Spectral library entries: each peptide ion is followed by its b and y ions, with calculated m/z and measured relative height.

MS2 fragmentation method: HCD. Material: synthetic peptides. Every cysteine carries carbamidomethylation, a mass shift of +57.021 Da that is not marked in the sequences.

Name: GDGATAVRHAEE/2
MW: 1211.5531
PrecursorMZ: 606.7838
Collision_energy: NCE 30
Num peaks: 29
148.06 9 y1+
173.06 15 b2+
230.08 49 b3+
277.10 8 y2+
301.11 24 b4+
348.14 9 y3+
370.69 2 y6++
402.16 12 b5+
406.21 6 y7++
433.22 24 b9++
456.73 48 y8++
468.74 54 b10++
473.20 9 b6+
485.20 17 y4+
492.25 16 y9++
520.76 100 y10++
533.26 97 b11++
572.27 4 b7+
578.27 13 y11++
641.30 47 y5+
728.37 19 b8+
740.37 50 y6+
811.41 71 y7+
865.43 21 b9+
912.45 89 y8+
936.46 16 b10+
983.49 6 y9+
1040.51 11 y10+
1065.51 3 b11+

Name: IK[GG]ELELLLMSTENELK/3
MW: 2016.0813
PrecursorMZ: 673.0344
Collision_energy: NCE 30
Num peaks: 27
147.11 6 y1+
243.14 1 b3++
260.20 6 y2+
356.23 3 b2+
364.20 3 b5++
389.24 2 y3+
410.71 1 y7++
420.74 13 b6++
476.23 6 y8++
477.29 15 b7++
485.27 6 b3+
503.28 11 y4+
532.77 1 y9++
533.83 7 b8++
598.36 9 b4+
632.33 14 y5+
710.37 1 y12++
727.40 28 b5+
733.37 27 y6+
820.40 100 y7+
840.48 96 b6+
951.45 82 y8+
953.57 88 b7+
1064.53 28 y9+
1066.65 23 b8+
1177.61 2 y10+
1197.69 1 b9+

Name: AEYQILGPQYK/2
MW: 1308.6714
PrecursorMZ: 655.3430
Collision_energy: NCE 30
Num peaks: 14
147.11 6 y1+
201.09 42 b2+
310.18 12 y2+
364.15 15 b3+
492.21 22 b4+
535.29 29 y4+
555.30 5 y9++
592.31 100 y5+
605.29 15 b5+
705.39 87 y6+
718.38 3 b6+
818.48 62 y7+
946.54 19 y8+
1109.60 17 y9+

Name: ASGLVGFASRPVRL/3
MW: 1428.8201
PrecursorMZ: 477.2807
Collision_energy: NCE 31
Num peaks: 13
132.10 3 y1+
159.08 13 b2+
216.10 4 b3+
329.18 5 b4+
399.75 2 y7++
428.25 2 b5+
473.29 6 y8++
484.32 4 y4+
501.80 84 y9++
551.33 100 y10++
607.87 15 y11++
636.38 99 y12++
679.90 36 y13++

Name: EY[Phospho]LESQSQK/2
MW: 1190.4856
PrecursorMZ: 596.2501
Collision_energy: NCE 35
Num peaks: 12
147.11 26 y1+
275.17 16 y2+
362.20 65 y3+
373.08 32 b2+
486.16 8 b3+
490.26 17 y4+
577.29 100 y5+
615.21 2 b4+
702.24 1 b5+
706.34 66 y6+
819.42 46 y7+
1062.45 5 y8+

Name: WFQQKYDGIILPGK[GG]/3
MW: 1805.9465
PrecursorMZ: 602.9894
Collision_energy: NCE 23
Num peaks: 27
208.12 8 y3++
261.16 10 y1+
264.66 3 y4++
318.18 6 y2+
321.20 2 y5++
334.15 8 b2+
415.23 100 y3+
441.22 2 b6++
462.21 2 b3+
498.73 5 b7++
527.24 4 b8++
528.31 19 y4+
545.30 2 y9++
583.79 20 b9++
590.27 3 b4+
640.33 32 b10++
641.40 7 y5+
673.38 4 y11++
696.87 13 b11++
718.37 2 b5+
737.41 12 y12++
810.94 7 y13++
926.53 2 y8+
1053.48 5 b8+
1166.56 14 b9+
1279.65 8 b10+
1392.73 2 b11+

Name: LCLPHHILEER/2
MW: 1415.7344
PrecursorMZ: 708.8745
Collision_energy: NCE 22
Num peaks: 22
175.12 16 y1+
274.12 54 b2+
304.16 43 y2+
387.21 37 b3+
433.20 9 y3+
467.25 8 y7++
484.26 2 b4+
515.78 100 y8++
546.29 17 y4+
572.32 60 y9++
621.32 15 b5+
652.33 23 y10++
659.37 12 y5+
758.38 12 b6+
796.43 28 y6+
871.46 12 b7+
933.49 8 y7+
984.54 5 b8+
1030.54 88 y8+
1113.59 27 b9+
1143.63 14 y9+
1242.63 8 b10+

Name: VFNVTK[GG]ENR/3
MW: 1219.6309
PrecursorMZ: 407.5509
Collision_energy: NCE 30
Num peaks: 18
175.12 20 y1+
247.14 18 b2+
289.16 31 y2+
330.67 6 y4++
361.19 21 b3+
381.20 19 y5++
402.22 5 b6++
418.20 47 y3+
430.73 16 y6++
460.26 2 b4+
487.75 4 y7++
523.77 2 b8++
561.30 7 b5+
660.34 38 y4+
761.39 100 y5+
803.44 6 b6+
860.46 29 y6+
974.50 6 y7+

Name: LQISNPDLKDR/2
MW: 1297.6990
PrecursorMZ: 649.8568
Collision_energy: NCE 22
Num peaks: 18
175.12 13 y1+
242.15 100 b2+
290.15 5 y2+
355.23 24 b3+
418.24 5 y3+
442.27 7 b4+
472.74 3 y8++
529.29 45 y9++
531.32 12 y4+
556.31 10 b5+
593.31 23 y10++
743.40 42 y6+
768.39 5 b7+
857.45 15 y7+
881.47 2 b8+
944.48 44 y8+
1057.56 50 y9+
1124.59 7 b10+

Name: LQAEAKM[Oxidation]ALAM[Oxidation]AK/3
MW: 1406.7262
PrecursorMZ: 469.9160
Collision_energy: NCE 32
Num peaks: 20
147.11 15 y1+
218.15 18 y2+
242.15 54 b2+
313.19 8 b3+
365.19 14 y3+
384.19 2 y7++
436.22 39 y4+
448.24 21 y8++
483.76 46 y9++
513.27 2 b5+
548.28 11 y10++
549.31 24 y5+
583.80 100 y11++
620.34 37 y6+
641.36 1 b6+
647.83 14 y12++
767.38 33 y7+
895.47 8 y8+
966.51 9 y9+
1095.55 2 y10+

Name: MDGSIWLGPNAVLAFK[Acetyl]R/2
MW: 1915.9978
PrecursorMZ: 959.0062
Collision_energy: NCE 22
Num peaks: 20
175.12 2 y1+
345.22 5 y2+
391.13 2 b4+
492.29 7 y3+
504.21 8 b5+
563.33 9 y4+
676.41 11 y5+
690.29 10 b6+
707.40 18 y12++
763.95 5 y13++
803.38 28 b7+
835.97 2 y15++
860.40 9 b8+
1057.62 35 y9+
1114.64 100 y10+
1227.72 33 y11+
1241.60 4 b12+
1354.68 3 b13+
1413.80 29 y12+
1425.72 2 b14+

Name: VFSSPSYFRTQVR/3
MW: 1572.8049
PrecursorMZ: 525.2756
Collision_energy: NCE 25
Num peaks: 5
247.14 9 b2+
577.31 10 y9++
620.83 9 y10++
664.34 100 y11++
737.88 23 y12++

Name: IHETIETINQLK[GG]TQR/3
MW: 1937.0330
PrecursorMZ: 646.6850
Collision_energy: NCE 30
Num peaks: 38
175.12 13 y1+
251.15 37 b2+
303.18 11 y2+
323.69 3 y4++
362.19 4 b6++
380.19 11 b3+
380.23 5 y5++
404.23 51 y3+
412.71 9 b7++
444.26 5 y6++
469.25 1 b8++
481.24 14 b4+
501.28 14 y7++
526.27 4 b9++
557.82 3 y8++
590.30 10 b10++
594.32 15 b5+
608.34 2 y9++
646.36 100 y4+
672.87 2 y10++
723.37 27 b6+
729.41 2 y11++
759.45 58 y5+
767.91 1 b12++
779.93 2 y12++
818.44 2 b13++
824.41 45 b7+
844.45 5 y13++
887.51 34 y6+
912.98 3 y14++
937.50 13 b8+
1001.55 60 y7+
1051.54 7 b9+
1114.63 6 y8+
1179.60 6 b10+
1215.68 6 y9+
1292.68 3 b11+
1344.72 3 y10+

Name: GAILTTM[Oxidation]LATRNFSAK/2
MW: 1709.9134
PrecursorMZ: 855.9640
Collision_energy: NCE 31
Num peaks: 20
147.11 29 y1+
218.15 26 y2+
242.15 100 b3+
305.18 23 y3+
355.23 23 b4+
452.25 9 y4+
456.28 17 b5+
678.85 20 y12++
704.36 6 b7+
722.39 20 y6+
735.39 31 y13++
791.93 9 y14++
823.44 43 y7+
827.45 20 y15++
894.48 49 y8+
1007.56 31 y9+
1154.60 9 y10+
1255.65 31 y11+
1259.68 6 b12+
1356.69 37 y12+